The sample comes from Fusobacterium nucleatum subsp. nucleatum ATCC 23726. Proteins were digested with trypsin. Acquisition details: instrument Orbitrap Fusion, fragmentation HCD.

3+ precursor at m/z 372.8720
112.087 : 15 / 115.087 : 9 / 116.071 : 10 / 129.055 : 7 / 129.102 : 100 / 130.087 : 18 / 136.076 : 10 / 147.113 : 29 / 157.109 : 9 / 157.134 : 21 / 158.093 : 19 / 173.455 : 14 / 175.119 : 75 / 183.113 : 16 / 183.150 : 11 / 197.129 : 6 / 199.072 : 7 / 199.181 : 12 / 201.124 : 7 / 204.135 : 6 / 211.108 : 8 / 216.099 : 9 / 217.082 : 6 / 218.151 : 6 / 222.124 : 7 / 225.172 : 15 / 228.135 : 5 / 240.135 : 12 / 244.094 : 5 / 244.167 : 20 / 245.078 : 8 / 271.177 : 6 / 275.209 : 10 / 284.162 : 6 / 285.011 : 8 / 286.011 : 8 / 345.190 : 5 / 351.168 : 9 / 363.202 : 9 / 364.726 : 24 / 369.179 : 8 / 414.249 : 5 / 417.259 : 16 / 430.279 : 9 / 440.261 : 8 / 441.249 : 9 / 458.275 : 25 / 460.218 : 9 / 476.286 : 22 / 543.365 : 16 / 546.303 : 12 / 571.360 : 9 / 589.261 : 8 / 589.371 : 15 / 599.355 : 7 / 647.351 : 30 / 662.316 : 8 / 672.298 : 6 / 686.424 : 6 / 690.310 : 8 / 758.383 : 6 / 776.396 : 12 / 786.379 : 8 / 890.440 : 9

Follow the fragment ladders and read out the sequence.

The precursor at m/z 372.8720 with charge 3+ has a neutral mass of 1115.594 Da.

Reading from the C-terminal end, the y series starts at water plus a proton (19.018):
y1 175.119: +156.101 = R
y3 417.259: +242.140 = a mass that would fit E + L/I, or K + N
y4 546.303: +129.044 = E
y5 647.351: +101.048 = T
y6 776.396: +129.045 = E
y7 890.440: +114.044 = N
Step from the final y ion to the whole peptide (MH+): 226.16 = a mass that would fit L/I + L/I

Sequence with mass gaps: [gap 226.16]NETE[gap 242.140]R.

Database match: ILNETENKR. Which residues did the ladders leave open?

- IL: calculated 226.168, observed 226.16
- NK: calculated 242.138, observed 242.140
Its calculated mass is 1115.593 Da, and the precursor gives 1115.594.

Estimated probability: 0.99
Peak annotations: 112.087 -> imm R-NH3; 157.109 -> y(1)-H2O; 158.093 -> y(1)-NH3; 175.119 -> y(1); 199.181 -> a(2); 417.259 -> y(3); 546.303 -> y(4); 647.351 -> y(5); 758.383 -> y(6)-H2O; 776.396 -> y(6); 890.440 -> y(7)